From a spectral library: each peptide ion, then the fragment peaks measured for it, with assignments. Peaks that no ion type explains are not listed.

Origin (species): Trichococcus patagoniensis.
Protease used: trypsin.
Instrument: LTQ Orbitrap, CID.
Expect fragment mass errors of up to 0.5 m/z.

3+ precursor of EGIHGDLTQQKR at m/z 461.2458
303.26 | 45 y2
330.61 | 137 y5++
361.63 | 288 b7++ or y9+++
378.20 | 86 y6-H2O++
387.32 | 999 y6++
418.32 | 205 y11+++
431.25 | 99 y3
432.41 | 30 y3 iso1
437.31 | 41 b4
455.32 | 698 precursor-H2O+++
473.32 | 718 y8++
541.90 | 290 y9++
559.28 | 115 y4
598.45 | 26 y10++
609.09 | 82 b6
660.31 | 63 y5
ID confidence: 0.99